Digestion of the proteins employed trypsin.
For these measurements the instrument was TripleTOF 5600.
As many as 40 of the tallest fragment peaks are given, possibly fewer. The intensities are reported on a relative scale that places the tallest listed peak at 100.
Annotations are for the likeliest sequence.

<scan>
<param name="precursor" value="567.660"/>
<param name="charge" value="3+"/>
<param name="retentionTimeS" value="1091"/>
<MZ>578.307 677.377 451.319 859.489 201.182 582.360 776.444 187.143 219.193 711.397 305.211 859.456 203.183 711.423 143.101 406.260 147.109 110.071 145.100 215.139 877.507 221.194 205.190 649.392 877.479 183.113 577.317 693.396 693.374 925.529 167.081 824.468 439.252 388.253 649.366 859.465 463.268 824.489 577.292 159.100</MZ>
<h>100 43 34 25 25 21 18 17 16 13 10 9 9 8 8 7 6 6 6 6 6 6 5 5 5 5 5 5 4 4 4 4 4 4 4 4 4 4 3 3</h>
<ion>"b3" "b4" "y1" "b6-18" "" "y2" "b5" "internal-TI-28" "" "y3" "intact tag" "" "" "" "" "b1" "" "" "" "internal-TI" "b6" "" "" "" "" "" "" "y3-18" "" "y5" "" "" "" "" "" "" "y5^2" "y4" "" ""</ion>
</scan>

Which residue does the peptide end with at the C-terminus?
K = lysine.

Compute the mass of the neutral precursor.
Using (m/z − 1.00728) × 3, the mass is 1699.958 Da.

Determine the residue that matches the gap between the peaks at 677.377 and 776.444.
Gap of 99.067 observed, consistent with residue mass 99.068 for valine (V).

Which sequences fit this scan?
#1 (+304.21)-TGDVVTIEMK(+304.21): very strong

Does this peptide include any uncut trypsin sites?
Zero missed sites.

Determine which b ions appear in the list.
b1, b3, b4, b5 and b6.

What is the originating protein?
3-isopropylmalate dehydratase (Ahy_A09g046633, A0A445BQI5), residues 204 to 213.

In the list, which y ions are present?
y1, y2, y3, y4 and y5.